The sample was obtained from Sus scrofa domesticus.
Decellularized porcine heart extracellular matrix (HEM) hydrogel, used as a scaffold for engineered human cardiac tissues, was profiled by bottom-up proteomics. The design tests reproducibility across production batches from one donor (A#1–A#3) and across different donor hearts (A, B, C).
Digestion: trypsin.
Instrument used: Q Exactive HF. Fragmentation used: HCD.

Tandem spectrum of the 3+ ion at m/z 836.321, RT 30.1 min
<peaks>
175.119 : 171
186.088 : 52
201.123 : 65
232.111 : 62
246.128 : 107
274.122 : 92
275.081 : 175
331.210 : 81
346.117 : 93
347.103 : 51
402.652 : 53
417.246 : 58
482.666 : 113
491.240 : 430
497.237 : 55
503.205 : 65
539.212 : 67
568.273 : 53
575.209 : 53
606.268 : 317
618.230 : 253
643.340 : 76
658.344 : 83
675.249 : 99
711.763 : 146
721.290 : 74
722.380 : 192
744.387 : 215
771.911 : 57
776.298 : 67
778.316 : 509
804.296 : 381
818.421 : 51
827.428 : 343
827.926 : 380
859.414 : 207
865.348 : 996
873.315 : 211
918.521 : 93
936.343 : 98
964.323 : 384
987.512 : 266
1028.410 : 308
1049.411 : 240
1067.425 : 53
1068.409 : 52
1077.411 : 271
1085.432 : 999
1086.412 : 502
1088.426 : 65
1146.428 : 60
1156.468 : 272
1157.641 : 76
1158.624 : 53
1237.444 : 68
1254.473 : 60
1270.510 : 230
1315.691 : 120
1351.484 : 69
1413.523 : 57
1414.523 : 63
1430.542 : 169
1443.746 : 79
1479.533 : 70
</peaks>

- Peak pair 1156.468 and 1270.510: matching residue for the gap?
  Gap 114.042: asparagine (N), residue mass 114.043.

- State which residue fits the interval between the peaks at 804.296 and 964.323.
  The gap comes to 160.027. The residue that fits is cysteine (C) with carbamidomethylation, residue mass 160.031.

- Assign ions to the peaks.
  - 175.119: y1 +R
- 331.210: y3 +GV
- 491.240: y4 +C(+57.02)
- 606.268: y5 +D
- 721.290: y6 +D
- 778.316: y7 +G
- 865.348: y8 +S
- 1028.410: y9 +Y
- 1085.432: y10 +G
- 1156.468: y11 +A
- 1270.510: y12 +N
- 1430.542: y13 +C(+57.02)
- 503.205: b4
- 618.230: b5 +D
- 675.249: b6 +G
- 804.296: b7 +E
- 402.652: b7^2
- 964.323: b8 +C(+57.02)
- 482.666: b8^2
- 1077.411: b9 +I
- 539.212: b9^2
- 1237.444: b10 +C(+57.02)
- 1351.484: b11 +N
- 711.763: b12^2 +A
- 1479.533: b13 +G
- 1067.425: y10-18
- 1068.409: y10-17
- 1413.523: y13-17
- 776.298: a7
- 1049.411: a9
- 186.088: internal NA
- 246.128: internal C(+57.02)I-28
- 274.122: internal C(+57.02)I
- 275.081: internal C(+57.02)N
- 346.117: internal C(+57.02)NA
- 347.103: internal GEC(+57.02)
- 1414.523: y13-17 M+1

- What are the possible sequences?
  GRC(+57.02)EDGEC(+57.02)IC(+57.02)NAGYSGDDC(+57.02)GVR (99%)
Looks chimeric with: EVGAGTAVKDTPEIER, 2+, precursor 836.43. Ions: y3 417.246, y5 643.340, y6 744.387, y7 859.414, y8 987.512, y12 1315.691, y14 1443.746